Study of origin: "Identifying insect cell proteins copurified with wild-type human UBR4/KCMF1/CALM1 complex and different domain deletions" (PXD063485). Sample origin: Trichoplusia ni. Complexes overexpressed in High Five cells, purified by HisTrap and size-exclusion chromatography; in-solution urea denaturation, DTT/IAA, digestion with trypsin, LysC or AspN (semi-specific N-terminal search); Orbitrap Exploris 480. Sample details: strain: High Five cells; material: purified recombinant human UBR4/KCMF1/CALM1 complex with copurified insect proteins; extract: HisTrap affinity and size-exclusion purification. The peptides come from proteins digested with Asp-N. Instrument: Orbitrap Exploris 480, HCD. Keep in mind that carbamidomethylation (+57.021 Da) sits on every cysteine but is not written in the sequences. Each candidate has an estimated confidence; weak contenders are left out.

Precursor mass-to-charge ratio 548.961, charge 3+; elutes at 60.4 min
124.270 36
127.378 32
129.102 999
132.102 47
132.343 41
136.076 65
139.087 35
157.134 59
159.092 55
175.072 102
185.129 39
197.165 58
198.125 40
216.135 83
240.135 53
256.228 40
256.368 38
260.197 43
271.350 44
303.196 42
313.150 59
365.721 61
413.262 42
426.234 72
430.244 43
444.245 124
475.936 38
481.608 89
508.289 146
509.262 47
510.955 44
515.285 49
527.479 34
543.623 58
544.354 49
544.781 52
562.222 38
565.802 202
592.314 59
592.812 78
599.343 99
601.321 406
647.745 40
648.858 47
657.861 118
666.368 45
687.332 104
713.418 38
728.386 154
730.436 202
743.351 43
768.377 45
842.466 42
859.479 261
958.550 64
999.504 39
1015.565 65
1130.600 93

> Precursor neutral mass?
M = (m/z − 1.00728) × 3 = 1643.861 Da.

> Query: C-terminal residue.
Leucine or isoleucine (L/I)

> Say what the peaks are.
601.321: y10^2; 859.479: y6; 565.802: y9^2; 730.436: y5; 508.289: y8^2; 444.245: b4; 657.861: y11^2; 687.332: b7; 175.072: a2; 599.343: int(WRQK); 1130.600: y9; 481.608: y12^3; 216.135: int(SK); 592.812: y10-17^2; 426.234: b4-18; 1015.565: y8; 958.550: y7; 365.721: y5^2; 157.134: int(LA-28); 313.150: b3-18; 592.314: y10-18^2; 159.092: imm. W; 515.285: b5; 544.354: y4; 132.102: y1; 648.858: y11-18^2; 430.244: y6^2; 260.197: y2; 413.262: int(RQK); 198.125: int(SK-18); 185.129: int(LA)

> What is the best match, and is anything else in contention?
DSKLAN(deam)GVEWRQKL
Assignment confidence: 0.99
Competing matches: none found